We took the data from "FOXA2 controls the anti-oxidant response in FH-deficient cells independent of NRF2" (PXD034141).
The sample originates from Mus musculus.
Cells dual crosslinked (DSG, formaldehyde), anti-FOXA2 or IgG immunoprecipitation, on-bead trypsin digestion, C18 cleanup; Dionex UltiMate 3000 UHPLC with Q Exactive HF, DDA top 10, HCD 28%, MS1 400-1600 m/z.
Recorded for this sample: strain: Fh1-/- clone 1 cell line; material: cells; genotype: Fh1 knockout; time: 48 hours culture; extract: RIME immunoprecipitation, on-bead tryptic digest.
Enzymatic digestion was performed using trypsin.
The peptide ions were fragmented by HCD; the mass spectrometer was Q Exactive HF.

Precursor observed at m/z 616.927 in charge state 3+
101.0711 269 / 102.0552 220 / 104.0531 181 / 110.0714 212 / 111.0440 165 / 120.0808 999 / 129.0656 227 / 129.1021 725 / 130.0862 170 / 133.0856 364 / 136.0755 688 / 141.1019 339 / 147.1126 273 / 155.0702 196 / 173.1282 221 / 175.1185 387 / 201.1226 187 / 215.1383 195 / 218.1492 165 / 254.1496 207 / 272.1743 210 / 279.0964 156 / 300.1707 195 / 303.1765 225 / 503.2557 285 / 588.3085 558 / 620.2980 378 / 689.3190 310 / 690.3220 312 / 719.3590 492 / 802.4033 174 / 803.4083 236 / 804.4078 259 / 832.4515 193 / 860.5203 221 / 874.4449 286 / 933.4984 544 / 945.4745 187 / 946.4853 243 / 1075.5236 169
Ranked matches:
1. YDAFGEDSSSAMGIENR (probable, 90%)
Theoretical neutral mass: 1847.7632 Da; Matched intensity: 31%; Protein match: Nucleolar protein 58 (Nop58, Q6DFW4)
Ions assigned: 175.12 y1, 588.31 y5, 719.36 y6, 279.10 b2, 102.06 imm(E), 104.05 imm(M), 120.08 imm(F), 136.08 imm(Y)